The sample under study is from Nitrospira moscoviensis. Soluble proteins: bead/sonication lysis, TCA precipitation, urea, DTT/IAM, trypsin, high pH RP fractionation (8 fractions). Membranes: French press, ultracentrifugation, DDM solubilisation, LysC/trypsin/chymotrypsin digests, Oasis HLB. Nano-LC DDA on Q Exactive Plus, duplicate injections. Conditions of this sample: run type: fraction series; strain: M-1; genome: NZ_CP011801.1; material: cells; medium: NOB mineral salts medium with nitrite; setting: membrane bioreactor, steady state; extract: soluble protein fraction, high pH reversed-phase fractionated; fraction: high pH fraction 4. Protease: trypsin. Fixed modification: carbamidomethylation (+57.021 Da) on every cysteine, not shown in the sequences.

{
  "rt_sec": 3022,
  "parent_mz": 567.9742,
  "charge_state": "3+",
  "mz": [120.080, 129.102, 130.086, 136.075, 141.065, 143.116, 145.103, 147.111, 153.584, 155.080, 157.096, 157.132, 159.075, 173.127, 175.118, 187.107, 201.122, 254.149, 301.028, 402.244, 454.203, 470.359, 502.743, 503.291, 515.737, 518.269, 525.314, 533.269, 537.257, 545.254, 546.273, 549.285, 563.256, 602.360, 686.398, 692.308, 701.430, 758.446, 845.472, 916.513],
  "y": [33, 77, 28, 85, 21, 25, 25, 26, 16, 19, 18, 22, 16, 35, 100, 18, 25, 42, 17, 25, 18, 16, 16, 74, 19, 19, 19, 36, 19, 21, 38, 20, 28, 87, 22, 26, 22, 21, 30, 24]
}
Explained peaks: 175.118 [y1 +R]; 402.244 [y3 +VQ]; 503.291 [y4 +T]; 602.360 [y5 +V]; 701.430 [y6 +V]; 758.446 [y7 +G]; 845.472 [y8 +S]; 916.513 [y9 +A]; 201.122 [b2 +LS]; 254.149 [b3-H2O]; 173.127 [a2]
Best candidate: LSAAQESVASGVVTVQR
Probability correct: 99%
Close rivals: -
PTMs: none
Calculated mass: 1700.9057 Da
Intensity explained: 39%
Cleavages seen: 9 of 16
Species: Nitrospira moscoviensis
Precursor neutral mass: 1700.901 Da
Order not shown by the fragments: L1-S2, A3-V8, V15-Q16